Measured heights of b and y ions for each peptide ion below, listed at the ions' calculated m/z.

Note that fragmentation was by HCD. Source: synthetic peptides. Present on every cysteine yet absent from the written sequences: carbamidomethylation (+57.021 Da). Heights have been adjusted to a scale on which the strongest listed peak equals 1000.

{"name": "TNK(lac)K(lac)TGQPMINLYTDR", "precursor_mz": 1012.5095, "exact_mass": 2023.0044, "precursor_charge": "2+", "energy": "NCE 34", "moz": [175.119,290.146,391.194,416.214,554.257,616.330,667.341,717.378,774.399,781.384,894.468,902.458,1122.561,1250.620,1307.641,1408.689,1608.805], "intensity": [286,39,126,495,189,59,70,24,29,180,81,47,1000,87,360,461,144], "label": ["y1","y2","y3","b3","y4","b4","y5","b5","b6","y6","y7","b7","y9","y10","y11","y12","y13"]}

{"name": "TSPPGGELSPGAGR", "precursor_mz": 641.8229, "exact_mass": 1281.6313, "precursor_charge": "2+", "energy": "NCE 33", "moz": [175.119,232.140,286.140,329.188,383.193,440.214,497.235,626.278], "intensity": [1000,230,488,381,345,323,369,462], "label": ["y1","y2","b3","y7++","b4","b5","b6","b7"]}

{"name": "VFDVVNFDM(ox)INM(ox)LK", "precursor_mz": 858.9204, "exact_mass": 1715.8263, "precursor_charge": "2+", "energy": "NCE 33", "moz": [147.113,247.144,260.197,362.171,407.232,461.239,521.275,560.308,634.359,781.395,896.422,1043.490,1157.533,1256.601,1470.697], "intensity": [107,216,82,1000,70,206,141,28,76,110,127,90,130,112,42], "label": ["y1","b2","y2","b3","y3","b4","y4","b5","y5","y6","y7","y8","y9","y10","y12"]}

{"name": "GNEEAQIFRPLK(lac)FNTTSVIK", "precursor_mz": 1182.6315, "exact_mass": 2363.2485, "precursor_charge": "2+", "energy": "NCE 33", "moz": [147.113,172.072,260.197,301.114,359.265,430.157,446.297,501.194,547.345,629.253,648.393,728.383,742.337,762.436,801.917,858.939,889.405,909.504,968.057,1032.578,1045.506,1109.620,1255.643,1319.757,1455.759,1475.858,1602.828,1622.927,1716.870,1736.010,1817.918,1918.966], "intensity": [713,388,993,367,238,265,509,304,194,241,204,159,150,219,59,89,116,149,94,104,1000,80,500,222,647,99,412,181,216,121,87,74], "label": ["y1","b2","y2","b3","y3","b4","y4","b5","y5","b6","y6","b12++","b7","y7","b13++","b14++","b8","y8","y16++","y17++","b9","y9","b11","y11","b12","y12","b13","y13","b14","y14","b15","b16"]}

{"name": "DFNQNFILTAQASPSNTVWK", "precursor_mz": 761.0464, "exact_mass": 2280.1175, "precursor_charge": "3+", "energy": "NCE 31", "moz": [147.113,263.103,333.192,377.146,416.222,432.261,459.738,559.285,619.247,645.328,647.351,734.383,766.315,831.436,879.400,918.468,989.505,992.484,1093.531,1117.564,1292.627], "intensity": [480,396,344,369,560,82,33,309,121,79,301,42,208,1000,206,617,480,73,123,135,337], "label": ["y1","b2","y2","b3","y7++","y3","y8++","y10++","b5","y12++","y5","y6","b6","y7","b7","y8","y9","b8","b9","y10","b11"]}

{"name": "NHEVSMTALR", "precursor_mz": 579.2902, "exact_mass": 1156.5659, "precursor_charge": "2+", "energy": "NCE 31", "moz": [175.119,252.109,288.203,359.240,381.152,389.218,460.288,480.220,522.269,591.328,678.360,777.429,799.340,906.471,983.461], "intensity": [759,854,36,81,280,19,33,34,299,81,322,558,146,1000,15], "label": ["y1","b2","y2","y3","b3","y7++","y4","b4","y9++","y5","y6","y7","b7","y8","b9"]}